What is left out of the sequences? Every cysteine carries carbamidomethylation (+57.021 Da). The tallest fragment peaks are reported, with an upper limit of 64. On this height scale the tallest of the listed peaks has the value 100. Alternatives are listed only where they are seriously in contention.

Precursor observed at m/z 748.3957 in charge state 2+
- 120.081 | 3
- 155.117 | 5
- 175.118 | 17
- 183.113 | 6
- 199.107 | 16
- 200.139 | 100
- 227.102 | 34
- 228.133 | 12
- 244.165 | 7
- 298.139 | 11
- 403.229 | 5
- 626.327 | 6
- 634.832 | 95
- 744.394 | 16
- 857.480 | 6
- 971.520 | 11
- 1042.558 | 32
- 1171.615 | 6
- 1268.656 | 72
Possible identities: {"NIPEANLNNILDR": 0.99}
Formula: C63H106N20O22; Mass error: -1.5 ppm; Share of listed intensity explained: 94%; Bonds covered: 8 of 12; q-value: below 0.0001; From protein: Aspartate--tRNA(Asp/Asn) ligase (aspS, Q88NJ4); Protein positions: 374-386
Interpreted peaks:
175.118  y(1)
199.107  internal-PE-CO
200.139  a(2)
227.102  internal-PE
228.133  b(2)
298.139  internal-PEA
403.229  y(3)
634.832  y(11)++
744.394  y(6)
857.480  y(7)
971.520  y(8)
1042.558  y(9)
1171.615  y(10)
1268.656  y(11)

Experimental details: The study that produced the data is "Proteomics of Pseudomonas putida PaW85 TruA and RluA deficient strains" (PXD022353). Sampled organism(s): Pseudomonas putida KT2440. Experimental condition: strain: PaW85 (KT2440 isogenic); material: whole cells; genotype: wild type; medium: M9 glucose + casamino acids; time: mid-log phase. The digestion used trypsin. Tandem mass spectra were obtained on LTQ Orbitrap XL.